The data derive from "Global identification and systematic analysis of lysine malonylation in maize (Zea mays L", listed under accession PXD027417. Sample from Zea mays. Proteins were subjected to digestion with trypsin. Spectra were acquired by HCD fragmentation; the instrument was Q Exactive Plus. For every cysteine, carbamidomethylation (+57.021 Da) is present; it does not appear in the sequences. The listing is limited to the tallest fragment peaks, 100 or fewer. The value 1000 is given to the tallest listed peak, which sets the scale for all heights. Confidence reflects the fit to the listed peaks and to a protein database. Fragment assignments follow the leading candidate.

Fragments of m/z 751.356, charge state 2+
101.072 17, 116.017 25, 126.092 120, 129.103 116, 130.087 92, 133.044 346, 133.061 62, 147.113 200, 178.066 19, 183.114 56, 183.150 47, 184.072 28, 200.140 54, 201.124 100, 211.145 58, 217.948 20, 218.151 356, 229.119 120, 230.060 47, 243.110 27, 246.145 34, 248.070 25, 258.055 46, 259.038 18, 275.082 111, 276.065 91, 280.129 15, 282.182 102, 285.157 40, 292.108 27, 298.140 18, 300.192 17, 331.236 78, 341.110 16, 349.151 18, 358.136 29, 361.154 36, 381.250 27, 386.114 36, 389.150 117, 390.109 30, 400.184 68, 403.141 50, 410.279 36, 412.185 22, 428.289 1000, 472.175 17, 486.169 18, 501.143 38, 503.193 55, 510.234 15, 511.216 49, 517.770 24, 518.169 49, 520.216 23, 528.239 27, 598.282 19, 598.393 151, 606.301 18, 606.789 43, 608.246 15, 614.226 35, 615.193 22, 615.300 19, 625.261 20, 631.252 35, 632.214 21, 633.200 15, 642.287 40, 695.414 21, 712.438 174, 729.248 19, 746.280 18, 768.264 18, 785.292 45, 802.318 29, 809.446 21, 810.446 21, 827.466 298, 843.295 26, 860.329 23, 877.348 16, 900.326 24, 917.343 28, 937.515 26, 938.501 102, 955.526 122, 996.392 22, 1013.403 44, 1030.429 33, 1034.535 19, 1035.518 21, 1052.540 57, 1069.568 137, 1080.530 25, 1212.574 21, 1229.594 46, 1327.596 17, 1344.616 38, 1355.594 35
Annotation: 101.07 -> imm Q; 129.10 -> y1-H2O; 130.09 -> y1-NH3; 133.04 -> imm C(cam); 147.11 -> y1; 200.14 -> y2-H2O; 201.12 -> a2; 218.15 -> y2; 229.12 -> b2; 282.18 -> internal PLA; 331.24 -> y3; 358.14 -> internal NQD; 361.15 -> a3; 389.15 -> b3; 390.11 -> internal DCN; 403.14 -> internal CNQ; 410.28 -> y4-H2O; 428.29 -> y4; 472.18 -> internal NQDN; 486.17 -> b4-NH3; 503.19 -> b4; 518.17 -> internal DCNQ; 614.23 -> b5-NH3; 631.25 -> b5; 729.25 -> b6-NH3; 746.28 -> b6; 843.30 -> b7-NH3; 860.33 -> b7; 1327.60 -> a11; 1355.59 -> b11
Sequence: LDCNQDNK[Malonyl]PLAK - secure
Formula: C61H100N18O24S | Bond coverage: 10 of 11 | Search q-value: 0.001